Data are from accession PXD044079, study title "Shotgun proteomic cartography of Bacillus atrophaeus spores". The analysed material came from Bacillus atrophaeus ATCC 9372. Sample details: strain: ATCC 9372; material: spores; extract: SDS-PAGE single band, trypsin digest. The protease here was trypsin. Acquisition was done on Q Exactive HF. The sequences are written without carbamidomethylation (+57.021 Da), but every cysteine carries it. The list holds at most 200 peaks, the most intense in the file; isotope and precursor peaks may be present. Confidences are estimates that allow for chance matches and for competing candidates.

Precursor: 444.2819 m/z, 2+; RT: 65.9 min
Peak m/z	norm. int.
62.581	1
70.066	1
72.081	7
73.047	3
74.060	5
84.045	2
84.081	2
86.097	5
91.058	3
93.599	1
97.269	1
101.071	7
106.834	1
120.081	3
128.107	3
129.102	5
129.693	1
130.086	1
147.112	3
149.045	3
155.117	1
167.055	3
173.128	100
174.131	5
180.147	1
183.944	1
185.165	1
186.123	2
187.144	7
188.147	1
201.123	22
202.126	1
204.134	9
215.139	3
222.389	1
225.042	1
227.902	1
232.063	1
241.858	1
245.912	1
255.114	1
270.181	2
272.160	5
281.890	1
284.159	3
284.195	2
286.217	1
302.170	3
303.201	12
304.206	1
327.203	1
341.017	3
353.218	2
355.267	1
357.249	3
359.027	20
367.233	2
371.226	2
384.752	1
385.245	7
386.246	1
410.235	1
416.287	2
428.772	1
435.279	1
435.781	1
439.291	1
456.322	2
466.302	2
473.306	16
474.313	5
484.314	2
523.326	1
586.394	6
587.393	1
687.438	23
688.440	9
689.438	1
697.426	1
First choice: TVTIGLVGK, very high
Theoretical neutral mass: 886.5488 Da
Share of listed intensity explained: 76%
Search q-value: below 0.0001
Protein: CTP synthase (pyrG, A0ABN3ZDM4)
Protein's organism: Bacillus atrophaeus
Neutral mass: 886.549 Da
Order not fixed by the main ion series: T1-V2
Peak annotations:
147.11	y1
204.13	y2
303.20	y3
416.29	y4
473.31	y5
586.39	y6
687.44	y7
201.12	b2
302.17	b3
129.10	y1-H2O
130.09	y1-NH3
186.12	y2-H2O
384.75	y8-H2O++
385.25	y8-NH3++
284.16	b3-H2O
74.06	a1
173.13	a2
435.28	parent-H2O++
187.14	int(TI-CO)
215.14	int(TI)
270.18	int(GLV)
272.16	int(TIG)
284.20	int(IGL)
327.20	int(GLVG)
371.23	int(VTIG)
72.08	immonium V
84.08	immonium K-NH3
86.10	immonium L/I
174.13	a2 isotope
188.15	int(TI-CO) isotope
202.13	b2 isotope
304.21	y3 isotope
435.78	parent-H2O++ isotope
474.31	y5 isotope
587.39	y6 isotope
688.44	y7 isotope
689.44	y7 2nd isotope